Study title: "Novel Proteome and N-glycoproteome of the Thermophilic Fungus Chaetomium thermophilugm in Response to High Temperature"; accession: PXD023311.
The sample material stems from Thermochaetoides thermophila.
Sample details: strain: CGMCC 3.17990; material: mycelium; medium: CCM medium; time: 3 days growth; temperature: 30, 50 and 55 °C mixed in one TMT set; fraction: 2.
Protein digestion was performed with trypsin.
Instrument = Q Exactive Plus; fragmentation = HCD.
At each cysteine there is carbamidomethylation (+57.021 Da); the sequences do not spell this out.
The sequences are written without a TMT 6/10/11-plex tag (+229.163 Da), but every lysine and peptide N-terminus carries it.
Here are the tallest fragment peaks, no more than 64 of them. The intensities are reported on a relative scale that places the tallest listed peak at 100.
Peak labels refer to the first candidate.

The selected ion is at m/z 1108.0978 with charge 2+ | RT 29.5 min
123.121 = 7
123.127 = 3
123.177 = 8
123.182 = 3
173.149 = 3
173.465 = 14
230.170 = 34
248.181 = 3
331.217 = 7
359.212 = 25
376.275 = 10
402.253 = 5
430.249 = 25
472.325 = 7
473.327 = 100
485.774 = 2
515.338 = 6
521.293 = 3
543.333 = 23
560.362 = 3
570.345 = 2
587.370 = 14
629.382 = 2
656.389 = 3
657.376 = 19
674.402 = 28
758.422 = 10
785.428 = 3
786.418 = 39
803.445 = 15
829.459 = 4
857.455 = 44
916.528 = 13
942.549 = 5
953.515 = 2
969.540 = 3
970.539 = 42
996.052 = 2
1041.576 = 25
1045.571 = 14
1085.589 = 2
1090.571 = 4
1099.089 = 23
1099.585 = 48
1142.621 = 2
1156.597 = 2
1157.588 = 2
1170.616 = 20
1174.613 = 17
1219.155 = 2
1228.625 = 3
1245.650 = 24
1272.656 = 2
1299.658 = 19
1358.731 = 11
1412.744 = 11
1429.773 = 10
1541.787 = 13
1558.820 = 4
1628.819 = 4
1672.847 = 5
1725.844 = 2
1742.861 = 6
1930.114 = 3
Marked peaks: 376.275 (y1), 473.327 (y2), 587.370 (y3), 674.402 (y4), 803.445 (y5), 916.528 (y6), 1045.571 (y7), 1174.613 (y8), 1245.650 (y9), 1358.731 (y10), 1429.773 (y11), 1558.820 (y12), 1672.847 (y13), 359.212 (b1), 430.249 (b2), 543.333 (b3), 657.376 (b4), 786.418 (b5), 857.455 (b6), 970.539 (b7), 1041.576 (b8), 1170.616 (b9), 1299.658 (b10), 1412.744 (b11), 1541.787 (b12), 1628.819 (b13), 1742.861 (b14), 570.345 (y3-NH3), 656.389 (y4-H2O), 785.428 (y5-H2O), 1156.597 (y8-H2O), 1157.588 (y8-NH3), 1228.625 (y9-NH3), 953.515 (b7-NH3), 1725.844 (b14-NH3), 331.217 (a1), 402.253 (a2), 515.338 (a3), 629.382 (a4), 758.422 (a5), 829.459 (a6), 942.549 (a7), 1142.621 (a9), 1099.089 (p-H2O^2+), 1099.585 (p-NH3^2+), 230.170 (tag ion)
Top hit: EALNEALAEELESNPK - high
Calculated mass: 2214.1785 Da
Explained intensity: 91%
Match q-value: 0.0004
Measured neutral mass: 2214.181 Da